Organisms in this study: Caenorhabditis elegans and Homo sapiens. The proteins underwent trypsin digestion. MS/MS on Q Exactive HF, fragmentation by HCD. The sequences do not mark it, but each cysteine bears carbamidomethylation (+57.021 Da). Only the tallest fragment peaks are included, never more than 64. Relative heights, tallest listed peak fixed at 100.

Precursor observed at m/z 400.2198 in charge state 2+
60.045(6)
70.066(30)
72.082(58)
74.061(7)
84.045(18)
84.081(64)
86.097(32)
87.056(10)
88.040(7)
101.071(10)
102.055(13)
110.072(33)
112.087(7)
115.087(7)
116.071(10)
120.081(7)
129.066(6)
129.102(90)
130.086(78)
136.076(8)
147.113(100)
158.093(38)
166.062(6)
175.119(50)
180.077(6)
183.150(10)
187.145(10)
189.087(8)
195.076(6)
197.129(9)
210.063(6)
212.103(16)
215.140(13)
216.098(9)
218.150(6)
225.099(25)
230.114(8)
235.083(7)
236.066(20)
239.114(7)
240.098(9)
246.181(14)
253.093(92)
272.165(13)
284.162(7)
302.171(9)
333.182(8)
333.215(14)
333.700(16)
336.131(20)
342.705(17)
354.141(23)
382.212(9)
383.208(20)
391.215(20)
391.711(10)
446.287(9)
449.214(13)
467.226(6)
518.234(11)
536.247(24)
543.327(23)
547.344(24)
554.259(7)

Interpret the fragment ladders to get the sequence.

The precursor ion (m/z 400.2198, charge 2+) has a neutral mass of 798.425 Da.

From a start of water plus a proton (19.018), the y ions read from the C-terminal end:
y1 147.113: +128.095 = K
y2 246.181: +99.068 = V
y3 333.215: +87.034 = S
y5 547.344: +214.129 = a gap that may be L/I + T (this step gives no order)
Gap between the last y ion and the whole peptide (MH+): 252.09 = a gap that may be D + H (this step gives no order)

We read the b series from the N-terminus, starting from a proton (1.007):
b2 253.093: +252.086 = a gap that may be D + H (this step gives no order)
b3 354.141: +101.048 = T
b4 467.226: +113.085 = L/I
b5 554.259: +87.033 = S
From: last b ion; to: whole peptide (MH+ - H2O); difference: 227.16 = a gap that may be K + V (this step gives no order)

Putting the steps together: {252.086}TLSVK. This is not a full sequence. L is written for L/I.

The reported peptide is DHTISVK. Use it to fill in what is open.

252.086: DH, 252.086 by calculation
The whole peptide comes to 798.424 Da, against 798.425 measured.

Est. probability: 99%
Interpreted peaks: 60.045 immonium S, 72.082 immonium V, 74.061 immonium T, 84.081 immonium K-NH3, 86.097 immonium L/I, 88.040 a1, 110.072 immonium H, 129.102 y1-H2O, 130.086 y1-NH3, 147.113 y1, 215.140 y4-NH3^2+, 225.099 a2, 235.083 b2-H2O, 239.114 internal HT, 246.181 y2, 253.093 b2, 284.162 internal TIS-H2O, 302.171 internal TIS, 333.215 y3, 333.700 y6-H2O^2+, 336.131 b3-H2O, 342.705 y6^2+, 354.141 b3, 391.215 p-H2O^2+, 449.214 b4-H2O, 467.226 b4, 536.247 b5-H2O, 547.344 y5, 554.259 b5